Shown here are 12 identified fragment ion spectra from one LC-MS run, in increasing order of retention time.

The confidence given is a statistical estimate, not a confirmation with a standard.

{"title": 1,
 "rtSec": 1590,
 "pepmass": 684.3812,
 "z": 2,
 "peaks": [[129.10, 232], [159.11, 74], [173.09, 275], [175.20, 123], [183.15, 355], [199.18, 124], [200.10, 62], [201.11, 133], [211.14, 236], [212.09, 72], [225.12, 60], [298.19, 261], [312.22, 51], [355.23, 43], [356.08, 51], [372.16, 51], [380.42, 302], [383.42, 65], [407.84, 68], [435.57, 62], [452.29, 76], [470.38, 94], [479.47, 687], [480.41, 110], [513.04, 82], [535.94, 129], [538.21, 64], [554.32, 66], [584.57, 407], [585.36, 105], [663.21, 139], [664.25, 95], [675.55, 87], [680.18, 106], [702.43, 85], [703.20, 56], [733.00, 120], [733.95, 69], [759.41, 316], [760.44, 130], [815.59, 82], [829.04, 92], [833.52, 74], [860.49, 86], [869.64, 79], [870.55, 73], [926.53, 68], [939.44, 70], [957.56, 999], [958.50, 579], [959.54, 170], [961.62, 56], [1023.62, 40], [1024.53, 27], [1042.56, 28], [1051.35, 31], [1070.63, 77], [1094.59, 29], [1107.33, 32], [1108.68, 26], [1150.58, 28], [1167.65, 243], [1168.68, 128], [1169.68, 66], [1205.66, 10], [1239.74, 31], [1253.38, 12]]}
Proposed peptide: SLPLPTPEEKTR
Certainty: almost certain, 99%
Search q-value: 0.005 | Species: Mus musculus | Order taken from the database: S1-L2, P7-T11
Fragment ions: 173.09 (a2); 175.20 (y1); 183.15 (b2-H2O); 201.11 (b2); 298.19 (b3); 380.42 (y6++); 383.42 (a4); 470.38 (y8-H2O++); 479.47 (y8++); 535.94 (y9++); 584.57 (y10++); 675.55 (prec-H2O++); 759.41 (y6); 760.44 (y6 13C); 860.49 (y7); 939.44 (y8-H2O); 957.56 (y8); 958.50 (y8 13C); 1070.63 (y9); 1150.58 (y10-NH3); 1167.65 (y10); 1168.68 (y10 13C)

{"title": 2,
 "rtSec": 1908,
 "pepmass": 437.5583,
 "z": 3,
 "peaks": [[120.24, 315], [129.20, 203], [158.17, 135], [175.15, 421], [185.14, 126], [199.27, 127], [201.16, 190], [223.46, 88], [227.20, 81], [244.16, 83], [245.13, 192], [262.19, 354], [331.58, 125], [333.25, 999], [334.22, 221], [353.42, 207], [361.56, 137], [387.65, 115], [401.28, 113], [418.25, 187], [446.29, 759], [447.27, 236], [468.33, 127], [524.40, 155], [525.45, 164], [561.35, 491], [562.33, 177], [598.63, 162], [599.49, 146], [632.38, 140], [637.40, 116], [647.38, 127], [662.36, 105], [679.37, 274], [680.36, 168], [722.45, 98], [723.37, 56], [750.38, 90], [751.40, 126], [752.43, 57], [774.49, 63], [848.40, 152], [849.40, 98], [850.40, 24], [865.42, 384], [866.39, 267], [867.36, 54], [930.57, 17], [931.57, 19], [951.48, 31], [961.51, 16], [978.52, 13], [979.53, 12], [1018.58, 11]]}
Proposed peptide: GGFRFNADLASR
Certainty: almost certain, 99%
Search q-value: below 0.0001 | Species: Mus musculus | Order taken from the database: G1-R4, F5-N6, A10-S11
Fragment ions: 120.24 (F immonium); 158.17 (y1-NH3); 175.15 (y1); 244.16 (b3-H2O or y2-H2O); 245.13 (y2-NH3 or b3-NH3); 262.19 (y2 or b3); 333.25 (y3); 401.28 (b4-NH3); 418.25 (b4); 446.29 (y4); 525.45 (y9++ or b10++); 561.35 (y5); 562.33 (y5 13C); 632.38 (y6); 662.36 (b6-NH3); 679.37 (b6); 750.38 (b7); 848.40 (b8-NH3); 849.40 (b8-NH3 13C); 865.42 (b8); 866.39 (b8 13C); 978.52 (b9)

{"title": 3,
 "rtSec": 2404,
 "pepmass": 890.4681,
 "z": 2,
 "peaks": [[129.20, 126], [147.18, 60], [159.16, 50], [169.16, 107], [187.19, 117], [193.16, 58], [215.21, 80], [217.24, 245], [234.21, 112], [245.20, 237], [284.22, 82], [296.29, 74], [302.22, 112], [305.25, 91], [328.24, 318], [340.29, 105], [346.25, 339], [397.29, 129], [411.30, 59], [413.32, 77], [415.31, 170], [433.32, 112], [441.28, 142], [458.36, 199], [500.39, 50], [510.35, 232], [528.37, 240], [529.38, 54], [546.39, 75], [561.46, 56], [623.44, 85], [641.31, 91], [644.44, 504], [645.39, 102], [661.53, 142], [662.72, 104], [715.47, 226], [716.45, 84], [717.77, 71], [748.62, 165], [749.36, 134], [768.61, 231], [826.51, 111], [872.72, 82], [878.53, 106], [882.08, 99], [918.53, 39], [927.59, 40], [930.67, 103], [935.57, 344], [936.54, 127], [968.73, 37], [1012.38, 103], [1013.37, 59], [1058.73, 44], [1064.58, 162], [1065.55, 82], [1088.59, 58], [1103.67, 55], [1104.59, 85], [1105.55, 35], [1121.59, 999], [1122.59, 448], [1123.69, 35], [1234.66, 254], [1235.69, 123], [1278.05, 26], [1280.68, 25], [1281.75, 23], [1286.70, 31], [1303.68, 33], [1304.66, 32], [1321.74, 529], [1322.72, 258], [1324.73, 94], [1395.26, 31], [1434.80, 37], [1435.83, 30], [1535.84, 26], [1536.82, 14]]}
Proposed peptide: IMTISIGEGYAPNKASK
Certainty: almost certain, 99%
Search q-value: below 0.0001 | Species: Mus musculus | Order taken from the database: I1-M2, P12-N13
Fragment ions: 129.20 (y1-H2O); 147.18 (y1); 217.24 (a2); 234.21 (y2); 245.20 (b2); 305.25 (y3); 328.24 (b3-H2O); 346.25 (b3); 415.31 (y4-H2O); 433.32 (y4); 441.28 (b4-H2O); 528.37 (b5-H2O); 546.39 (b5); 561.46 (y11++); 641.31 (b6-H2O); 644.44 (y6); 645.39 (y6 13C); 661.53 (y13++); 715.47 (y7); 716.45 (b7); 768.61 (y15++); 878.53 (y8); 918.53 (y9-NH3); 935.57 (y9); 936.54 (y9 13C); 1064.58 (y10); 1103.67 (y11-H2O); 1104.59 (y11-NH3); 1105.55 (y11-NH3 13C); 1121.59 (y11); 1122.59 (y11 13C); 1234.66 (y12); 1235.69 (y12 13C); 1303.68 (y13-H2O); 1321.74 (y13); 1322.72 (y13 13C); 1434.80 (y14); 1435.83 (y14 13C); 1535.84 (y15); 1536.82 (y15 13C)

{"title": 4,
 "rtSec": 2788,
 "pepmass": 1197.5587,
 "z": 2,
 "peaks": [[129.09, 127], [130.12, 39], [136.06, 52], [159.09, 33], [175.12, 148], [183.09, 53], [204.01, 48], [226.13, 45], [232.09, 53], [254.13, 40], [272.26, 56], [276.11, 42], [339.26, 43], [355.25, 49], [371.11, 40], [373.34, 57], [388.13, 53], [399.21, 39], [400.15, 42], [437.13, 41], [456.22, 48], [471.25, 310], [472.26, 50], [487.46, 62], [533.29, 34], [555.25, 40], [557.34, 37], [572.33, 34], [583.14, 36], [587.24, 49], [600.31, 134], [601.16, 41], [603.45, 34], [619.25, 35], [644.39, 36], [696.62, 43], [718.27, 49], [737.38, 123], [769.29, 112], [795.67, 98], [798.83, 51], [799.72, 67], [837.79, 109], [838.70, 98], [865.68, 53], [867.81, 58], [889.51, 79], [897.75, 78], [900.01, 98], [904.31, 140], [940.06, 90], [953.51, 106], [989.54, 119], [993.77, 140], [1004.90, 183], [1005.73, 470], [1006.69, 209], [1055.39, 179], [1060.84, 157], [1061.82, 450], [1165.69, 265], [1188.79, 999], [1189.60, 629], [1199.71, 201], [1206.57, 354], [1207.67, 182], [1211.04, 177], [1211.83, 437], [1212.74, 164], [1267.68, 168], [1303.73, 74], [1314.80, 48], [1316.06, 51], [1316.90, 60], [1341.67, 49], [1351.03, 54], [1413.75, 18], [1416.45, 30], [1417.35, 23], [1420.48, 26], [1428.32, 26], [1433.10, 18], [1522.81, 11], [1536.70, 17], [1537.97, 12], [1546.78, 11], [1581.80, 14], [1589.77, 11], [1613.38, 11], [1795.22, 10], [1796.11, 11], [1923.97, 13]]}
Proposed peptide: RAQDEHPQEDGYYFLLQER
Certainty: highly likely, 90%
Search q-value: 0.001 | Species: Mus musculus | Order taken from the database: R1-D4, P7-E9, G11-Y13, F14-E18
Fragment ions: 129.09 (a1); 136.06 (Y immonium); 175.12 (y1); 339.26 (b3-NH3); 471.25 (b4); 472.26 (b4 13C); 572.33 (a5); 583.14 (b5-NH3); 600.31 (b5); 601.16 (b5 13C); 737.38 (b6); 795.67 (b13++); 953.51 (y15-H2O++); 1206.57 (b10); 1207.67 (b10 13C); 1303.73 (y10); 1589.77 (b13); 1923.97 (y15)

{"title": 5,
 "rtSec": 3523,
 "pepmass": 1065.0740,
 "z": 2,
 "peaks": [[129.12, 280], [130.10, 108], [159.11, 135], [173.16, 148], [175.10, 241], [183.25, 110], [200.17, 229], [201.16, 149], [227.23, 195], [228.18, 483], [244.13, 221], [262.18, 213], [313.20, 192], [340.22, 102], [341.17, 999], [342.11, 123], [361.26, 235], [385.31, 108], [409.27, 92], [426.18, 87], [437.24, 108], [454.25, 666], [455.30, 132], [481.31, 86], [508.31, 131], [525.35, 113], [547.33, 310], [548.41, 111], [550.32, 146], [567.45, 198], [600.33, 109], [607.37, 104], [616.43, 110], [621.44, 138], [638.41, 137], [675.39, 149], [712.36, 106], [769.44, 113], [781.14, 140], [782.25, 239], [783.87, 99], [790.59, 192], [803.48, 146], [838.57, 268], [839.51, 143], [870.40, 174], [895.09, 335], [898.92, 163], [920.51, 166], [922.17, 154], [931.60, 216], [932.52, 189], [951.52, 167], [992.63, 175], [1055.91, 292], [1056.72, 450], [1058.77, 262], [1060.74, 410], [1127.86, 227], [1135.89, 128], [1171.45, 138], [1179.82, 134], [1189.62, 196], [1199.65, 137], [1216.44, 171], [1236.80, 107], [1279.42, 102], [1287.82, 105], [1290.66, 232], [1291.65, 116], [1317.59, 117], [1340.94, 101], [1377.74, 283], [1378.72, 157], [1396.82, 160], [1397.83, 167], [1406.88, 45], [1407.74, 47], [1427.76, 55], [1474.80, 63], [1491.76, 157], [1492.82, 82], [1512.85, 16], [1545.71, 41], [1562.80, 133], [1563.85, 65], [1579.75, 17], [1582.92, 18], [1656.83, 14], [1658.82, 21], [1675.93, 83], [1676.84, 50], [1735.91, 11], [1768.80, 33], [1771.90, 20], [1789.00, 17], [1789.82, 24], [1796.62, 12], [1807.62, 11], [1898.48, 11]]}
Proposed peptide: NLLLLANSTEEQQKWVSR
Certainty: almost certain, 99%
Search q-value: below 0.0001 | Species: Mus musculus | Order taken from the database: N1-L2
Fragment ions: 159.11 (W immonium); 175.10 (y1); 200.17 (a2); 228.18 (b2); 244.13 (y2-H2O); 262.18 (y2); 313.20 (a3); 341.17 (b3); 361.26 (y3); 437.24 (b4-NH3); 454.25 (b4); 455.30 (b4 13C); 547.33 (y4); 548.41 (y4 13C); 550.32 (b5-NH3); 567.45 (b5); 621.44 (b6-NH3); 638.41 (b6); 675.39 (y5); 803.48 (y6); 838.57 (y14++); 839.51 (b8); 895.09 (y15++); 931.60 (y7); 951.52 (y16++); 1060.74 (y8); 1189.62 (y9); 1290.66 (y10); 1291.65 (y10 13C); 1377.74 (y11); 1378.72 (y11 13C); 1474.80 (y12-NH3); 1491.76 (y12); 1492.82 (y12 13C); 1545.71 (y13-NH3); 1562.80 (y13); 1563.85 (y13 13C); 1582.92 (b14); 1658.82 (y14-NH3); 1675.93 (y14); 1676.84 (y14 13C); 1768.80 (b15); 1771.90 (y15-NH3); 1789.00 (y15)

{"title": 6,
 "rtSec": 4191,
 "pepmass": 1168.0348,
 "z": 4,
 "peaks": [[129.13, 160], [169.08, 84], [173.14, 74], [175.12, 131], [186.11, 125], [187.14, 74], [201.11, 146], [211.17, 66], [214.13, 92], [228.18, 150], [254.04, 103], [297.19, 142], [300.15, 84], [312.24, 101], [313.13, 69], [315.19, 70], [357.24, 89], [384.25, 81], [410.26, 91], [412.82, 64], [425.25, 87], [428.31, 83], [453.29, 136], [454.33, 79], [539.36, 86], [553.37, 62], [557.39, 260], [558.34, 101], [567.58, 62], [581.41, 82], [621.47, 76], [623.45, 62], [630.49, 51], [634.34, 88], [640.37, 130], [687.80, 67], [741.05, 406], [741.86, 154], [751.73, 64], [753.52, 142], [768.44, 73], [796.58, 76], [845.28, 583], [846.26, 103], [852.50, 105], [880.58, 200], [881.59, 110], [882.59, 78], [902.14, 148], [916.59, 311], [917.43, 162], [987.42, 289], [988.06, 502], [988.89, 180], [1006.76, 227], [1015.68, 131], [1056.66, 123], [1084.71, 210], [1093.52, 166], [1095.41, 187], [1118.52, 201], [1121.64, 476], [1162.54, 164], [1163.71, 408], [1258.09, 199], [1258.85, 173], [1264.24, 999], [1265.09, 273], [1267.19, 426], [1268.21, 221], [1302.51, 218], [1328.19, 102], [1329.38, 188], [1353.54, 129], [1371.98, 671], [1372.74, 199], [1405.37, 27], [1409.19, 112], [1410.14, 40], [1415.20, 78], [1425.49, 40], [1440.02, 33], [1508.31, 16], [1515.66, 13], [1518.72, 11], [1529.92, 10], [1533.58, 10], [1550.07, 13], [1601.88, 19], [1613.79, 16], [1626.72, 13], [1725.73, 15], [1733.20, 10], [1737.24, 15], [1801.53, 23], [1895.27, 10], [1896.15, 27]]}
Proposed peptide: TVVKEPLLPPDDDTRDNVYYYDEEGGGEEDQDFDLSQLHR
Certainty: almost certain, 99%
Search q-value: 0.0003 | Species: Mus musculus | Order taken from the database: T1-V2, P6-L7, P9-D16, N17-Y19, Y20-E24, G27-D32, F33-D34
Fragment ions: 173.14 (a2); 175.12 (y1); 201.11 (b2); 300.15 (b3); 312.24 (y2); 384.25 (b7++); 410.26 (b4-H2O); 425.25 (y3); 428.31 (b4); 539.36 (b5-H2O); 553.37 (y4); 557.39 (b5); 558.34 (b5 13C); 623.45 (y5-NH3); 640.37 (y5); 753.52 (y6); 845.28 (y14++); 880.58 (b8); 881.59 (b8 13C); 902.14 (y16++); 1015.68 (y8); 1056.66 (b10-H2O or b28+++); 1084.71 (b19++); 1163.71 (prec-H2O++++); 1264.24 (y32+++); 1371.98 (y35+++); 1425.49 (b24-H2O++); 1440.02 (y24++)

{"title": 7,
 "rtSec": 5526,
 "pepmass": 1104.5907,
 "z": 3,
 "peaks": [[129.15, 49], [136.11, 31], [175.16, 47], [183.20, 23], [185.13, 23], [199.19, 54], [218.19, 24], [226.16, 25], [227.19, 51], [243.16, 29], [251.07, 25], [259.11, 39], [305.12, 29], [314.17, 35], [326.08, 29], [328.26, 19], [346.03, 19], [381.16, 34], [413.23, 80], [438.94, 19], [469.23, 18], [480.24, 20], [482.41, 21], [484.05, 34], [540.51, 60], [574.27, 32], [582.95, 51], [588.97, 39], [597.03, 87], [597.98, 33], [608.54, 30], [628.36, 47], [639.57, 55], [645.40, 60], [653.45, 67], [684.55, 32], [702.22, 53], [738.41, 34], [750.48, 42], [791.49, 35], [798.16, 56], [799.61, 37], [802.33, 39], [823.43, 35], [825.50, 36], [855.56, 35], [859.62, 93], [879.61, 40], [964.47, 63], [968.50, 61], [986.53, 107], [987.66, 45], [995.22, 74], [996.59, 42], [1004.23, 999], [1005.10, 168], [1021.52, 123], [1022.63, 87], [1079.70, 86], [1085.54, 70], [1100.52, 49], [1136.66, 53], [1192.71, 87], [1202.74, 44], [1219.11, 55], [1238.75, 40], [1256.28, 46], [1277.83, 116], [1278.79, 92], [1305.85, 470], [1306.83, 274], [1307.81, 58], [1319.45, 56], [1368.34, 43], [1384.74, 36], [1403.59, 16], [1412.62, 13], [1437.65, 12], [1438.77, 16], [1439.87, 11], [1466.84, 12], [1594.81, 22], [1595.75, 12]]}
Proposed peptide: LIKDRPAAVDLLPPMSPLTFDPVSEEVYAK
Certainty: almost certain, 99%
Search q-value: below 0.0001 | Order taken from the database: D4-D10, M15-S16, P17-F20, P22-V23, A29-K30
Fragment ions: 129.15 (y1-H2O); 136.11 (Y immonium); 199.19 (a2); 218.19 (y2); 227.19 (b2); 381.16 (y3); 413.23 (y7++); 480.24 (y4); 540.51 (b10++); 597.03 (b11++); 653.45 (b12++); 738.41 (y6); 750.48 (b14++); 825.50 (y7); 859.62 (b16++); 986.53 (y27+++); 1004.23 (y18++); 1021.52 (y9); 1022.63 (y9 13C); 1079.70 (b10); 1136.66 (y10); 1192.71 (b11); 1277.83 (a12); 1305.85 (b12); 1306.83 (b12 13C); 1594.81 (y14); 1595.75 (y14 13C)

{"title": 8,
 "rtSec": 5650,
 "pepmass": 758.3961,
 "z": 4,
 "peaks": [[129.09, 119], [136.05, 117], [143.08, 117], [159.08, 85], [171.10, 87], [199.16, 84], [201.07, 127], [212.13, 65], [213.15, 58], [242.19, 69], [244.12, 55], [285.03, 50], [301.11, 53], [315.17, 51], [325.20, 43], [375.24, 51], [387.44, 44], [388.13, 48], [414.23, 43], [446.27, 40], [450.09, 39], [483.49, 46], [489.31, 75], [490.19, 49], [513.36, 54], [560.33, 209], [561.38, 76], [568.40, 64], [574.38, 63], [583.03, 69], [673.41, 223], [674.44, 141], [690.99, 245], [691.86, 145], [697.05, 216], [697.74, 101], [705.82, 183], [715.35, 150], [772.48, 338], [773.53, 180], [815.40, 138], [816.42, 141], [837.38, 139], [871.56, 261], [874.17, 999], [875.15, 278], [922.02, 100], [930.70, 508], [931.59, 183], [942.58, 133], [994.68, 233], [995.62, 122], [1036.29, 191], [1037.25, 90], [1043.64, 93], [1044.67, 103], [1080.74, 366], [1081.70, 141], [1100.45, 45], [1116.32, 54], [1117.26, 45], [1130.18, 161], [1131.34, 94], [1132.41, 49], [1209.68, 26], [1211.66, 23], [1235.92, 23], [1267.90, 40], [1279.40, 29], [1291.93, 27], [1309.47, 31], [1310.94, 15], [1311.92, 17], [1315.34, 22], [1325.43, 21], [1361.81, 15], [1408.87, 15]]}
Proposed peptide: LREESAEWRQFQADLQTAVVIANDIK
Certainty: almost certain, 99%
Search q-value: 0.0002 | Species: Mus musculus | Order taken from the database: L1-E7, W8-A13, D24-K26
Fragment ions: 129.09 (y1-H2O); 159.08 (W immonium); 375.24 (y3); 489.31 (y4); 560.33 (y5); 561.38 (y5 13C); 673.41 (y6); 697.05 (b17+++); 772.48 (y7); 773.53 (y7 13C); 815.40 (b7); 816.42 (b13++); 871.56 (y8); 874.17 (b14++); 930.70 (b15++); 942.58 (y9); 994.68 (b16++); 1043.64 (y10); 1080.74 (b18++); 1130.18 (b19++)

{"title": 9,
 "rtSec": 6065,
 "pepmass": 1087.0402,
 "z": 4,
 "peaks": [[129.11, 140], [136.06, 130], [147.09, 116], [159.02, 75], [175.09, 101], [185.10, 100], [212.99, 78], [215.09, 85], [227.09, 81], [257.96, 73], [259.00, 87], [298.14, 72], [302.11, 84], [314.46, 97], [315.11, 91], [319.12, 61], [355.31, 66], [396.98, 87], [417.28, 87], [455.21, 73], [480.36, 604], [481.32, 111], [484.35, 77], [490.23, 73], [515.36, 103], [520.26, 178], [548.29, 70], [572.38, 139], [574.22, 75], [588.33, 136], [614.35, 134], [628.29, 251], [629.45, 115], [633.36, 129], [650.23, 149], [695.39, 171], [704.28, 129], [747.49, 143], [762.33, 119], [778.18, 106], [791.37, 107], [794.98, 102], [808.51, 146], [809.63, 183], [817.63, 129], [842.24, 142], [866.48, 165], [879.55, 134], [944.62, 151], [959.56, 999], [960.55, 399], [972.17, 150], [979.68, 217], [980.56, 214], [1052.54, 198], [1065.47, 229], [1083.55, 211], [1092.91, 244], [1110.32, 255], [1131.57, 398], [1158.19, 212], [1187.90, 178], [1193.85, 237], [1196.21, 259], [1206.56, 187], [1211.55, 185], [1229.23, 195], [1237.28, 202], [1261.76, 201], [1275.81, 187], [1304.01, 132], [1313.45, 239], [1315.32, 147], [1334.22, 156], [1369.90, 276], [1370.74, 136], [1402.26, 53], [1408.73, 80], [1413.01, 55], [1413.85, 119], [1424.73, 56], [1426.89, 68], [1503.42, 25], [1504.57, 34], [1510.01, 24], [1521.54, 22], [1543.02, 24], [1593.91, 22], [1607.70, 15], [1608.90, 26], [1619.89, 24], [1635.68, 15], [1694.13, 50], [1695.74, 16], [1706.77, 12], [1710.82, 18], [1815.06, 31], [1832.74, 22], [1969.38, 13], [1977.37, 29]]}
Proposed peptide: YMKESQVLLTLTNPVENLTHVTLLECDEGDPDNINSTAK
Certainty: almost certain, 99%
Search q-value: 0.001 | Species: Mus musculus | Order taken from the database: Y1-V7, T10-N13, P14-V21, T22-L23, E25-E28, G29-D30, P31-D32, N35-S36, T37-A38
Fragment ions: 147.09 (y1); 319.12 (y3); 480.36 (y9++); 520.26 (y5); 633.36 (y6); 747.49 (y7); 866.48 (b7); 959.56 (y9); 960.55 (y9 13C); 979.68 (b8); 1092.91 (b9); 1131.57 (y11); 1206.56 (b21++); 1313.45 (b23++); 1369.90 (b24++); 1413.01 (y26++); 1607.70 (y15); 1694.13 (b30++)

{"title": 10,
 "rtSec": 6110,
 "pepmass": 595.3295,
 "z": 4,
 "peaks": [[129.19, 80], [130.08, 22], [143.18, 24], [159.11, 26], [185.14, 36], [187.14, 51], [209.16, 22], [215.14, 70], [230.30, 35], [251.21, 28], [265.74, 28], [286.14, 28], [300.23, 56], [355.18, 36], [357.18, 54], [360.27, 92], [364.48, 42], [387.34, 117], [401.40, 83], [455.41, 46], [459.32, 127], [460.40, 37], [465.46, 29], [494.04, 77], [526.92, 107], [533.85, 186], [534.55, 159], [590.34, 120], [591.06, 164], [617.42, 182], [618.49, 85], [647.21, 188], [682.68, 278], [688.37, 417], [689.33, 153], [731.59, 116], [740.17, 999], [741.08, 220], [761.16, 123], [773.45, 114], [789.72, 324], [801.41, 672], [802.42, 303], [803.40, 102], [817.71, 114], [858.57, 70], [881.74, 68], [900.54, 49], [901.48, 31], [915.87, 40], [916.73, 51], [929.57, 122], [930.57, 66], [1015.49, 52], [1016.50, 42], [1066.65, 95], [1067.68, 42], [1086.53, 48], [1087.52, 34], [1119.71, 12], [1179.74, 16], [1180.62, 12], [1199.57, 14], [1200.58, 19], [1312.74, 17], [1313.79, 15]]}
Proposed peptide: LRECEGLVDALLHALQSAVGRK
Certainty: almost certain, 99%
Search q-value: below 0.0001 | Species: Mus musculus | Order taken from the database: L1-G6, G20-K22
Fragment ions: 129.19 (y1-H2O); 230.30 (y4++); 265.74 (y5++); 286.14 (y2-NH3); 360.27 (y3); 401.40 (b7++); 459.32 (y4); 460.40 (y4 13C); 465.46 (y9++); 526.92 (y15+++); 533.85 (y10++); 590.34 (y11++); 617.42 (y6); 618.49 (y6 13C); 647.21 (y12++); 682.68 (y13++); 688.37 (b6); 689.33 (b6 13C); 740.17 (y14++); 761.16 (b14++); 773.45 (a7); 789.72 (y15++); 801.41 (b7); 802.42 (b7 13C); 817.71 (b15++); 858.57 (y8); 881.74 (b16++); 900.54 (b8); 901.48 (b8 13C); 929.57 (y9); 930.57 (y9 13C); 1015.49 (b9); 1016.50 (b9 13C); 1066.65 (y10); 1067.68 (y10 13C); 1086.53 (b10); 1087.52 (b10 13C); 1179.74 (y11); 1180.62 (y11 13C); 1199.57 (b11); 1312.74 (b12); 1313.79 (b12 13C)

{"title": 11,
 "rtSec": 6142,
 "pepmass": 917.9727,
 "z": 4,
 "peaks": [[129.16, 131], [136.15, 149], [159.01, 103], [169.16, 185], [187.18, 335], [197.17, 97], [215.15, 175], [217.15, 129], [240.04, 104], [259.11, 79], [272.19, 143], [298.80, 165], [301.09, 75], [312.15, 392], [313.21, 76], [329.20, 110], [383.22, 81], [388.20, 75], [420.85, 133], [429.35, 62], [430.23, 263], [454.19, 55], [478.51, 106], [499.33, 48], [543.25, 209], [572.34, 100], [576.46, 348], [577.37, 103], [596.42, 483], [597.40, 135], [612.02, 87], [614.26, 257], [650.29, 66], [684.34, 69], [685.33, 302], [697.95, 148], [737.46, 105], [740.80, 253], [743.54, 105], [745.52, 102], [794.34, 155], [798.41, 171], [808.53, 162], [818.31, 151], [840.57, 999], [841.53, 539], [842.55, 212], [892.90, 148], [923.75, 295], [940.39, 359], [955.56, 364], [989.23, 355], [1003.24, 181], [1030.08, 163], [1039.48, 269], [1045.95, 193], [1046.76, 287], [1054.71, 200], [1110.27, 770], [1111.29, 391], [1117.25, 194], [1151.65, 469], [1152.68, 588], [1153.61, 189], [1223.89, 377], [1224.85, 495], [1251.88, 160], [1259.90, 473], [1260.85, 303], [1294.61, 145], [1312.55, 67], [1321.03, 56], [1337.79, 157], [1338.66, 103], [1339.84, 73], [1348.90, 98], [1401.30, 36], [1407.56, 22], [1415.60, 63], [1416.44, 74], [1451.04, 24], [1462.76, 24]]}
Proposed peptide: TLNVNSLLHIVGHGDFQMNQIDAPVDPFPLNPR
Certainty: almost certain, 99%
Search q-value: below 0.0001 | Species: Mus musculus | Order taken from the database: T1-L2, V4-L8, H9-Q17, L30-N31, P32-R33
Fragment ions: 187.18 (a2); 197.17 (b2-H2O); 215.15 (b2); 272.19 (y2); 298.80 (y5++); 301.09 (a3); 312.15 (b3-NH3); 329.20 (b3); 420.85 (y7++); 478.51 (y8++); 499.33 (y4); 576.46 (y10++); 596.42 (y5); 597.40 (y5 13C); 612.02 (y11++); 697.95 (b19+++); 740.80 (b20+++); 743.54 (y6); 840.57 (y7); 841.53 (y7 13C); 923.75 (b17++); 955.56 (y8); 989.23 (b18++); 1045.95 (b19++); 1054.71 (y9); 1110.27 (b20++); 1151.65 (y10); 1152.68 (y31+++); 1259.90 (b23++); 1337.79 (y12); 1338.66 (y12 13C); 1348.90 (b25-H2O++); 1407.56 (y25++); 1415.60 (b26++); 1451.04 (y13)

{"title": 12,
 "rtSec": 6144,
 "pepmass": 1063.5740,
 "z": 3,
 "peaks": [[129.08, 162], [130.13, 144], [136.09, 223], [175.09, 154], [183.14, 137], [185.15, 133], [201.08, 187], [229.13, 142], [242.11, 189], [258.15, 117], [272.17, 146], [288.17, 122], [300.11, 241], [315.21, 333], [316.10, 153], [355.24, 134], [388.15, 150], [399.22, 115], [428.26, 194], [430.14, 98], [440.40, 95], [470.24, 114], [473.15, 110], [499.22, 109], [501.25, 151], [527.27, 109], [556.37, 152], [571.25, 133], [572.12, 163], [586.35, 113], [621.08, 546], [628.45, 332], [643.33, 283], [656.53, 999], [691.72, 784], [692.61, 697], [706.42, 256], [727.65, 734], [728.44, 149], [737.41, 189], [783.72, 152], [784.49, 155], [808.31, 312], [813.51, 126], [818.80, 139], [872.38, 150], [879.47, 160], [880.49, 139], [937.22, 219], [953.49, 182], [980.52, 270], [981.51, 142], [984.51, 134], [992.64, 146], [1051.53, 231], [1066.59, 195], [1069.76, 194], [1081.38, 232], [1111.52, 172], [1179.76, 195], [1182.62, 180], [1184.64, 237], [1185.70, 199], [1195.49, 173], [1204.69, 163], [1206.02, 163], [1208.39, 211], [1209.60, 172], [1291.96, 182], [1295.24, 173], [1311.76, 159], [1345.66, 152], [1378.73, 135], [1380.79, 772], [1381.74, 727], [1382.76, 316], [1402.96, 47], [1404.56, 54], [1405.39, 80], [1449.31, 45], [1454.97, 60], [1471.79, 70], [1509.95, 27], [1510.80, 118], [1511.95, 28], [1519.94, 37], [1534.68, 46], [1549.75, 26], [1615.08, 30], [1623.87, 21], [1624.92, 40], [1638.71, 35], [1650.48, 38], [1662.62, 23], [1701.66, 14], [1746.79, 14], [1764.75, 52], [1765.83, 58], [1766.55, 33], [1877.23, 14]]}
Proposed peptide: NNAVATKEVLAEAAAILEPVGLQEEAELPAK
Certainty: almost certain, 98%
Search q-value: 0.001 | Species: Mus musculus | Order taken from the database: K7-A11, G21-E25, A26-E27, P29-K31
Fragment ions: 129.08 (y1-H2O); 201.08 (a2); 229.13 (b2); 272.17 (a3); 300.11 (b3); 315.21 (y3); 399.22 (b4); 428.26 (y4); 470.24 (b5); 556.37 (b11++); 571.25 (b6); 621.08 (b12++); 628.45 (y6); 656.53 (b13++); 691.72 (b14++); 727.65 (b15++); 953.49 (b19++); 1111.52 (b11); 1184.64 (y11); 1185.70 (y11 13C); 1311.76 (b13); 1380.79 (y13); 1381.74 (y13 13C); 1471.79 (y29-H2O++); 1509.95 (y14); 1549.75 (b16-NH3)

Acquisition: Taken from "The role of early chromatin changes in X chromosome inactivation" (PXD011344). The biological material was derived from Mus musculus. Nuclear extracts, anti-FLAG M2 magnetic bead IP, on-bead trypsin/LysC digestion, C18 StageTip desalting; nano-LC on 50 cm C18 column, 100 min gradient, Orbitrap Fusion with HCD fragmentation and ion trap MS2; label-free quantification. Recorded for this sample: strain: TX1072 female embryonic stem cell line or derived clone; material: embryonic stem cell nuclear extract; extract: anti-FLAG immunoprecipitation, on-bead digest. The proteins were cleaved with trypsin. Acquired on Orbitrap Fusion with HCD. Fragments were measured at unit resolution, so match them within 0.5 m/z.